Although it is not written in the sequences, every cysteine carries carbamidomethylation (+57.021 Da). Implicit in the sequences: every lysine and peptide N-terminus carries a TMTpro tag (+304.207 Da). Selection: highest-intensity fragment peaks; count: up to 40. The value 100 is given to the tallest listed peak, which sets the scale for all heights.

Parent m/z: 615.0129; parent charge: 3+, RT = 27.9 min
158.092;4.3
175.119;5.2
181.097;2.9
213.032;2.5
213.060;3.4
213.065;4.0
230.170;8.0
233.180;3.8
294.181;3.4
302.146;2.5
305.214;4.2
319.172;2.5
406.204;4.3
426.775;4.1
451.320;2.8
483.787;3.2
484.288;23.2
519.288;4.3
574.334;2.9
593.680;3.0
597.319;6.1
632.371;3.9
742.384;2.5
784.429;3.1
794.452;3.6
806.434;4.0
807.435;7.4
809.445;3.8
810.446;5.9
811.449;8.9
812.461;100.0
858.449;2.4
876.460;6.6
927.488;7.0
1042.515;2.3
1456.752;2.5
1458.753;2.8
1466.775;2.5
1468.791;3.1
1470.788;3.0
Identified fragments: 175.119 (y1); 319.172 (y3); 406.204 (y4); 519.288 (y5); 632.371 (y6); 876.460 (y8); 426.775 (b2 2+); 484.288 (b3 2+); 158.092 (y1-NH3); 302.146 (y3-NH3); 812.461 (y8-CH4SO); 858.449 (y8-H2O); 927.488 (y9-CH4SO); 1042.515 (y10-CH4SO); 593.680 (precursor-CH4SO 3+); 305.214 (intact tag)
Candidates:
- KDDPM[Oxidation]LLSSGR (almost certain, 99%)
Modifications: oxidation on M5; Elemental formula: C66[13C]14H137N17[15N]4O25S; Matched intensity: 65%; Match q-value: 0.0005; Source protein: Protein-L-isoaspartate(D-aspartate) O-methyltransferase (Pcmt1, P22062); Location: 125-135; Protein's organism: Rattus norvegicus; Precursor neutral mass: 1842.017 Da; Order not shown by the fragments: K1-D2, P4-M5, S9-G10

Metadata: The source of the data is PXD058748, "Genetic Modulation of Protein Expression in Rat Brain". The specimen is from Rattus norvegicus. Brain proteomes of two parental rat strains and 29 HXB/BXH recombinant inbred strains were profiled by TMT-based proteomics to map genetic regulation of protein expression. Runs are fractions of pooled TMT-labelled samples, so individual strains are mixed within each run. Digested with trypsin. The fragmentation method was HCD, and the measurements were made on Orbitrap Fusion.